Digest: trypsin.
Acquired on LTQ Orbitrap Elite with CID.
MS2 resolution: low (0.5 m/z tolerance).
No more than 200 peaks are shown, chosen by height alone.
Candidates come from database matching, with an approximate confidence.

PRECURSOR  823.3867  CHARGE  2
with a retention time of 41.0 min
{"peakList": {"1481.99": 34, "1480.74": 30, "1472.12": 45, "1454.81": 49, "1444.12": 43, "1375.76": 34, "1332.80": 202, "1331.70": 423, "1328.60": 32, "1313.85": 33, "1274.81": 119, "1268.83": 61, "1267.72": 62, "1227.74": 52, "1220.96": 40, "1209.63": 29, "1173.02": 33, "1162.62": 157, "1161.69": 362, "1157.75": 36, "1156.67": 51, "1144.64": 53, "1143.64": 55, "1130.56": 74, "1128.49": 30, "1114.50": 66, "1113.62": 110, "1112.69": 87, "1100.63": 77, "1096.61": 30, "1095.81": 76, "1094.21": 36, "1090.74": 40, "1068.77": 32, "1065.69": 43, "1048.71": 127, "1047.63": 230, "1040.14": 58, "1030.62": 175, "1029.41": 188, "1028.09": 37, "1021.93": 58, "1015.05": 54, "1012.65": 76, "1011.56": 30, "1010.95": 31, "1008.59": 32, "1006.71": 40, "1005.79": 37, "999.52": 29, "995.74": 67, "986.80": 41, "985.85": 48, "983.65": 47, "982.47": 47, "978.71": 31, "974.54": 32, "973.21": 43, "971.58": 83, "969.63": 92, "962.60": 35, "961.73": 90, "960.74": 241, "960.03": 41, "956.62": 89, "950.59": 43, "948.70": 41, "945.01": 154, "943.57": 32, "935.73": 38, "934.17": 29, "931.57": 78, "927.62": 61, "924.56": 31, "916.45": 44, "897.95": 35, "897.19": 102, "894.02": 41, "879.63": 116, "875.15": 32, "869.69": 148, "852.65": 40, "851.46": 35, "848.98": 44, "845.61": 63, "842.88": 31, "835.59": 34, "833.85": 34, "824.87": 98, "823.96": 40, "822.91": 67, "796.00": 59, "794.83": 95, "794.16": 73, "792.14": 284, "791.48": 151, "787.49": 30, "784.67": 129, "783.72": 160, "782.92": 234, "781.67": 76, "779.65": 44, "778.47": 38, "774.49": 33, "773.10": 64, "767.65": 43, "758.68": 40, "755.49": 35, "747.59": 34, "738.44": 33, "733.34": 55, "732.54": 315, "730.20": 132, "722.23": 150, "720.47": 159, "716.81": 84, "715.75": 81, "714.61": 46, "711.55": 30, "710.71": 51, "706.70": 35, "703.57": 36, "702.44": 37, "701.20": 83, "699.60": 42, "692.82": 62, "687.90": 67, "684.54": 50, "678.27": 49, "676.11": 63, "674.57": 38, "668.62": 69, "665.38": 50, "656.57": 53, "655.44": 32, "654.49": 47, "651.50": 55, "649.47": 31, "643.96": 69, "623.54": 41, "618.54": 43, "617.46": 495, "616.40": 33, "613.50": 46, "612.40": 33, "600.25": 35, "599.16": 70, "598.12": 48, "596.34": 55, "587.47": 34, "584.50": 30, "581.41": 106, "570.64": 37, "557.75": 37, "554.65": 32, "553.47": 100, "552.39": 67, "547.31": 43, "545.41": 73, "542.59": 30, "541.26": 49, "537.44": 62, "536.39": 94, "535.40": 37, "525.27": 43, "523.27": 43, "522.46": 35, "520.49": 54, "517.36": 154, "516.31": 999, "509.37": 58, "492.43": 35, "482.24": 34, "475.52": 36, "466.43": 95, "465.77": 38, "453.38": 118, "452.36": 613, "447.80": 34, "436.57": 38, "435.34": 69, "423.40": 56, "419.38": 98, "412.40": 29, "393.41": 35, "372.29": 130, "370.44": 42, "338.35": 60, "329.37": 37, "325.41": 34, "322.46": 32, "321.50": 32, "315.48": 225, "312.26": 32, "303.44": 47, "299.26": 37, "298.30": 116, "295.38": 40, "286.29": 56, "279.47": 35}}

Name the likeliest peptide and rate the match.
1) WQGINSDIDTPPM(+15.99)R, 99%

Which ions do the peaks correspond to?
419.38 = y3; 516.31 = y4; 617.46 = y5; 732.54 = y6; 845.61 = y7; 960.74 = y8; 1047.63 = y9; 1161.69 = y10; 1274.81 = y11; 1331.70 = y12; 315.48 = b2; 372.29 = b3; 1130.56 = b10; 1227.74 = b11; 298.30 = b2-NH3; 1011.56 = b9-H2O; 1112.69 = b10-H2O; 1113.62 = b10-NH3; 1454.81 = b13-NH3; 581.41 = b5-H2O or y10++; 517.36 = y4 M+1; 618.54 = y5 M+1; 961.73 = y8 M+1; 1048.71 = y9 M+1; 1114.50 = b10-NH3 M+1; 1162.62 = y10 M+1; 1332.80 = y12 M+1

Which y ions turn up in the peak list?
y3, y4, y5, y6, y7, y8, y9, y10, y11 and y12.

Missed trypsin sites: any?
There are none.

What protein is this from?
YLP motif-containing protein 1 (ZAP3, M9NGY4), residues 422 to 435; it is shared, with other genes numbering 1.